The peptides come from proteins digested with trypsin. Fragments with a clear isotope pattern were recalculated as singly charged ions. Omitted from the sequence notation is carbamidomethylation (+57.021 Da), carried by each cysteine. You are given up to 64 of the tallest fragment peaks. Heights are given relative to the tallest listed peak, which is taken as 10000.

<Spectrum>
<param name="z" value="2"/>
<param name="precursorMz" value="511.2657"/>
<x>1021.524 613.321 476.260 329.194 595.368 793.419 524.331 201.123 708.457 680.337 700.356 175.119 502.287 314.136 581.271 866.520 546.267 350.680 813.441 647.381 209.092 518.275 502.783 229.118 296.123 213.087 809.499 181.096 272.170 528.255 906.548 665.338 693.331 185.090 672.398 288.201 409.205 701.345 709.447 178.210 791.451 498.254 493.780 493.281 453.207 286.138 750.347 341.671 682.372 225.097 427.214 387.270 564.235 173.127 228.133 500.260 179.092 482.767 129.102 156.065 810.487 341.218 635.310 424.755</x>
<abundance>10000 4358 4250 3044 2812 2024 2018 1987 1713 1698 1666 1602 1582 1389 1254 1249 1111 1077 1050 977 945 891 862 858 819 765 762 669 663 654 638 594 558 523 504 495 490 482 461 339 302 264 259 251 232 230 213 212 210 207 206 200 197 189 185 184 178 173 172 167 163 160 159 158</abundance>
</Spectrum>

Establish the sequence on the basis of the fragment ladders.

The precursor, m/z 511.2657 with charge state 2+, has neutral mass 1020.517 Da.

y ladder as read from the C-terminus, with water plus a proton (19.018) as the base:
y1 175.119: +156.101 = R
y2 272.170: +97.051 = P
y3 329.194: +57.024 = G
y4 476.260: +147.066 = F
y5 613.321: +137.061 = H
y6 700.356: +87.035 = S
y7 813.441: +113.085 = L/I
Going from the last y ion to the whole peptide (MH+): 208.08 = a gap (could be A + H, in either order)

b series, reading in from the N-terminus, initial value a proton (1.007):
b2 209.092: +208.085 = a gap (could be A + H, in either order)
b4 409.205: +200.113 = a gap (could be L/I + S, or T + V, in either order)
b5 546.267: +137.062 = H
b6 693.331: +147.064 = F
b7 750.347: +57.016 = G
What remains between the final b ion and the whole peptide (MH+, less water)? 253.17 = a gap (could be P + R, in either order)

Sequence with mass gaps: [208.085]LSHFGPR. Any L could be I.

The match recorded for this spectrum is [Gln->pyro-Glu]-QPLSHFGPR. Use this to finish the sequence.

[Gln->pyro-Glu]-QP weighs 208.085, for the gap of 208.085.
Total: 1020.514 Da calculated, 1020.517 Da from the precursor.

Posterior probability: 0.99
Fragment ions: 175.119 -> y1 | 181.096 -> a2 | 209.092 -> b2 | 272.170 -> y2 | 329.194 -> y3 | 341.671 -> y6-H2O²⁺ | 350.680 -> y6²⁺ | 409.205 -> b4 | 476.260 -> y4 | 518.275 -> a5 | 528.255 -> b5-H2O | 546.267 -> b5 | 613.321 -> y5 | 665.338 -> a6 | 693.331 -> b6 | 700.356 -> y6 | 750.347 -> b7 | 813.441 -> y7 | 1021.524 -> parent